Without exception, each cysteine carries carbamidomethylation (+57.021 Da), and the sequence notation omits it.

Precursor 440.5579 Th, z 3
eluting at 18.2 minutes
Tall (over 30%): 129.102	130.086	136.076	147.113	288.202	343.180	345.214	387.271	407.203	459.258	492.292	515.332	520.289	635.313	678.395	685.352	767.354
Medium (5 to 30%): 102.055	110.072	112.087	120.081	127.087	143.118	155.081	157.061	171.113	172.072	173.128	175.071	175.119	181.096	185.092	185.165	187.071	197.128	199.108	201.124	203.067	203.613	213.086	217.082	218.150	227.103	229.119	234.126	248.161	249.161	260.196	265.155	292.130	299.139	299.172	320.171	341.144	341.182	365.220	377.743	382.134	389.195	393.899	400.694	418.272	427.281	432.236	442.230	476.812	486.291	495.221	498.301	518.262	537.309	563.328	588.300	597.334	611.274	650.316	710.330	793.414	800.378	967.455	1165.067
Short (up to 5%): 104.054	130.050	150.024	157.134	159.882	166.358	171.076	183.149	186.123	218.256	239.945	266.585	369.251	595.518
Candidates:
* RYSLDPENPTK, 0.99
Theoretical neutral mass: 1318.6517 Da
Error: +0.1 ppm
Explained intensity: 58%
Bond coverage: 9 of 10
Measured neutral mass: 1318.652 Da
Residues the ladder does not order: R1-Y2
Peak identities:
y1 147.113
y2 248.161
y3 345.214
y4 459.258
y5 588.300
y6 685.352
y6^2 343.180
y7 800.378
y7^2 400.694
b2 320.171
b3 407.203
b4 520.289
b5 635.313
y1-18 129.102
y1-17 130.086
y4-17 442.230
b3-18 389.195
a4 492.292
PT-28 internal 171.113
SL-28 internal 173.128
PT-18 internal 181.096
DP-28 internal 185.092
PT internal 199.108
SL internal 201.124
DP internal 213.086
PE internal 227.103
LD internal 229.119
PEN internal 341.144
immonium E 102.055
immonium R-17 112.087
immonium Y 136.076

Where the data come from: Derived from Homo sapiens. Recorded for this sample: run type: fraction series; strain: Hep3B; material: cells; health: hepatocellular carcinoma; method: Q Exactive, data-dependent LC-MS/MS; fraction: fraction 20. For these spectra the fragmentation method was HCD.